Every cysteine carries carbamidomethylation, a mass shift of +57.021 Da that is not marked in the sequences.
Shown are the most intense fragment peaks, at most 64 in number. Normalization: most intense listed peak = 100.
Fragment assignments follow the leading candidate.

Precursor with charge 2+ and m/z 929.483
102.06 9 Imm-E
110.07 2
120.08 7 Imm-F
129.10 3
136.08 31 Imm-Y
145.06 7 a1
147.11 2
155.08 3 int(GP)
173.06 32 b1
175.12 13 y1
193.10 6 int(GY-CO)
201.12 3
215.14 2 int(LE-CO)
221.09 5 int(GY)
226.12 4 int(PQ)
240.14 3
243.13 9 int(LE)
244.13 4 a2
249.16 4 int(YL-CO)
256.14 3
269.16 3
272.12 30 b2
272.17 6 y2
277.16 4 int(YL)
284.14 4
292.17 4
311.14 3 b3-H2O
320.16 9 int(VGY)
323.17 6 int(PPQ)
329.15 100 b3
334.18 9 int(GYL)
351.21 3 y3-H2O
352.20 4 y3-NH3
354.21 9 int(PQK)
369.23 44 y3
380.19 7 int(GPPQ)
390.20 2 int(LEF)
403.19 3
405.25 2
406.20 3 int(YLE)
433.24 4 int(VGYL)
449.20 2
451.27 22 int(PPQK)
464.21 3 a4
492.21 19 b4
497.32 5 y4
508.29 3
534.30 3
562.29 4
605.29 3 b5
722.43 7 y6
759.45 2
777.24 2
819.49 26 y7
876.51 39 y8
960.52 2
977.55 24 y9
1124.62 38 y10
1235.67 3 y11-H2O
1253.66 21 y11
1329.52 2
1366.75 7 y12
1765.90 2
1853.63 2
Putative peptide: [Carbamyl]-EVGYLEFTGPPQKPPR
ID confidence: 99%
Chemical formula: C85H128N22O25
Calculated monoisotopic mass: 1856.9421 Da
Share of listed intensity explained: 91%
Cleavages seen: 14 of 15
Source protein: Protein-tyrosine kinase 2-beta (PTK2B, Q14289)
Protein positions: 846-861
Species: Homo sapiens
Precursor neutral mass: 1856.951 Da

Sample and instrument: Species of origin: Homo sapiens. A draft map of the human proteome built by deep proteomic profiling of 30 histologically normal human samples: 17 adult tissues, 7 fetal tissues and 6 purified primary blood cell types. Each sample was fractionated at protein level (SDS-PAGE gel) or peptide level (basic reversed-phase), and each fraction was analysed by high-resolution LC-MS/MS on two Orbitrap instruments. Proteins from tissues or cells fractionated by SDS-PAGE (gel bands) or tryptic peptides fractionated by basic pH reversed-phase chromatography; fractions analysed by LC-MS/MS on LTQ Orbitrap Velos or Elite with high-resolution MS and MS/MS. Sample conditions: clinical group: histologically normal; time: adult; material: monocytes; extract: basic reversed-phase peptide fractionation; method: basic reversed-phase fractionation, LTQ Orbitrap Velos; fraction: 08. Enzymatic digestion was performed using trypsin. Fragmentation: HCD.